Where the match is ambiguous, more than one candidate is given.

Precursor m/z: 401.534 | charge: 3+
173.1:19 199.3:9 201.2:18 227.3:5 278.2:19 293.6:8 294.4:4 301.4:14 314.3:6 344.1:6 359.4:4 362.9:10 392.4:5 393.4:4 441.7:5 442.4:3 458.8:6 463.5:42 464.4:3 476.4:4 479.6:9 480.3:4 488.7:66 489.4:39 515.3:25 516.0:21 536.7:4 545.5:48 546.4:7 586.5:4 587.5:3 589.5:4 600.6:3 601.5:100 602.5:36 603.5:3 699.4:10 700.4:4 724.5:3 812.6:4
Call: LLDHPSFDMK
Confidence in the match: 95%
Close rivals: none close
Modified residues: none
Elemental formula: C54H83N13O16S
Explained intensity: 34%
Backbone bonds with an ion: 4 of 9
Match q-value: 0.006
Order taken from the database: D3-H4, P5-D8, M9-K10
Explained peaks: {"a(2)": 199.3, "b(2)": 227.3, "y(2)": 278.2, "y(6)++": 362.9, "b(8)++": 463.5, "y(8)++": 488.7, "y(9)++": 545.5, "y(6)": 724.5}

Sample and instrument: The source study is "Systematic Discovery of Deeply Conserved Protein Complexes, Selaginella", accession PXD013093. The sample originates from Selaginella moellendorffii. Conditions of this sample: run type: fraction series; material: green tissue; extract: native protein extract, size exclusion chromatography; fraction: SEC fraction 26. The sample was digested using trypsin. Acquisition instrument: Orbitrap Fusion Lumos. Fragments were measured at unit resolution, so match them within 0.5 m/z.